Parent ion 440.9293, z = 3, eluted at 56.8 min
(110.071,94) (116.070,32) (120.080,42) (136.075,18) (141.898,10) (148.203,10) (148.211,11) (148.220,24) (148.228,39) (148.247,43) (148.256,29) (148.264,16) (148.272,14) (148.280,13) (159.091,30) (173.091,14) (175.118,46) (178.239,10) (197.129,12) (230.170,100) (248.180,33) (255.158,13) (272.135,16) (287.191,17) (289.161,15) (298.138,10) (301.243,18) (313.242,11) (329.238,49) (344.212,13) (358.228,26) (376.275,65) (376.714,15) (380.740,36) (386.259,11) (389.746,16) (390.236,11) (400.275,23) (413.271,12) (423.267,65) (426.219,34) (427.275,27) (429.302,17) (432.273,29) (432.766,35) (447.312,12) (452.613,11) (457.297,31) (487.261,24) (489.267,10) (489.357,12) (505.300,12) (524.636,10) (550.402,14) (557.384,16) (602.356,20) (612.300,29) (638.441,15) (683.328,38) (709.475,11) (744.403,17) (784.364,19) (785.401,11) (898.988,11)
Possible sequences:
1. (tmt)-VLPVAWHNR	confident
Modified residues: a TMT 6/10/11-plex tag on the N-terminus
Monoisotopic mass: 1319.7665 Da
Precursor neutral mass: 1319.766 Da
Order not shown by the fragments: L2-V4
Assigned peaks: 110.071 (immonium H); 159.091 (immonium W); 175.118 (y1); 230.170 (tag ion); 272.135 (y2-NH3); 289.161 (y2); 298.138 (y4-NH3++); 301.243 (a1); 329.238 (b1); 426.219 (y3); 612.300 (y4); 638.441 (b4); 683.328 (y5); 709.475 (b5)

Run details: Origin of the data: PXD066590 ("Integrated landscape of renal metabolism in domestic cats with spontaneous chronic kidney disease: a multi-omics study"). Organism: Felis catus. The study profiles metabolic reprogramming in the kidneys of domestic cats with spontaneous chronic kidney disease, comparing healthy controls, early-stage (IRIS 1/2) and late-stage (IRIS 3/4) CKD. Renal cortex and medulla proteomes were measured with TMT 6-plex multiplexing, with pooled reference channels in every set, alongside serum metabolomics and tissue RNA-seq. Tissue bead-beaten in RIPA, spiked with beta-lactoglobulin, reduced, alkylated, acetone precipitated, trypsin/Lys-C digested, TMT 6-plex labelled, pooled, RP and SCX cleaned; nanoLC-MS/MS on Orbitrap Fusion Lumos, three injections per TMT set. Recorded for this sample: material: kidney cortex. Proteins were cut into peptides with trypsin. Which instrument? Orbitrap Fusion Lumos.